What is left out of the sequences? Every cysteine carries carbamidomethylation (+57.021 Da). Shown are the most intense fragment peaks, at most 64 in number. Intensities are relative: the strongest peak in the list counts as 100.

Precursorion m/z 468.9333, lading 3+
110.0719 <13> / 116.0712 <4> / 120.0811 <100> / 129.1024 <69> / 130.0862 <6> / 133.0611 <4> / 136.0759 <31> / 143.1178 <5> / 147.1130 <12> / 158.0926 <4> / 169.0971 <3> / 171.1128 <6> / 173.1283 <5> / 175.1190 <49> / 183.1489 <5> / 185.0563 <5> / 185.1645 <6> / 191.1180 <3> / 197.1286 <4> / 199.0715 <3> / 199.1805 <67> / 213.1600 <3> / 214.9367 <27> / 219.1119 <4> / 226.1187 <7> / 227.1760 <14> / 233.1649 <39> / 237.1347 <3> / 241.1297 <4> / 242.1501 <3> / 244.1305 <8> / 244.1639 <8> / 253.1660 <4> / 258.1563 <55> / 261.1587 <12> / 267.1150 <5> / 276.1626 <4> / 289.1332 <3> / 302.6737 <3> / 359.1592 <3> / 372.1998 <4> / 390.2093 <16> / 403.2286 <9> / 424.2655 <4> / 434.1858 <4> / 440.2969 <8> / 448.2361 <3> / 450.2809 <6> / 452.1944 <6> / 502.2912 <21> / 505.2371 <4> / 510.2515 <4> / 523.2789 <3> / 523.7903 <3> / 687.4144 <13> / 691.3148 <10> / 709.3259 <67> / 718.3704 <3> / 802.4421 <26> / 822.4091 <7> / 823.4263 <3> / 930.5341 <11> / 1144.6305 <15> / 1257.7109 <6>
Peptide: FLVDKN(+0.98)GKVVER
Probability: 99%
Also possible: none in contention
Mods: deamidation on N6 | Error: +0.6 ppm | Explained intensity: 36% | Backbone bonds with an ion: 9 of 11 | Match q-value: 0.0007 | Source protein: Glutathione peroxidase (LOC100823240, I1H099) | Order not fixed by the main ion series: G7-K8, V10-E11
Labelled peaks:
m/z 120.0811: imm F
m/z 175.1190: y1
m/z 233.1649: a2
m/z 802.4421: y7
m/z 502.2912: y4
m/z 1144.6305: y10
m/z 687.4144: y6
m/z 261.1587: b2
m/z 930.5341: y8
m/z 403.2286: y3
m/z 1257.7109: y11
m/z 158.0926: y1-NH3
m/z 523.2789: y9++
m/z 718.3704: b6

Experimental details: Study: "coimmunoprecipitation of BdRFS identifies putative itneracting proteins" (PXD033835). This one is from Brachypodium distachyon. Conditions of this sample: material: leaf; health: healthy; extract: co-immunoprecipitation eluate, in-gel trypsin digest. The digesting enzyme was trypsin. The measurements were made on Q Exactive HF. Fragment m/z values are singly charged equivalents where a charge could be assigned, and as recorded otherwise.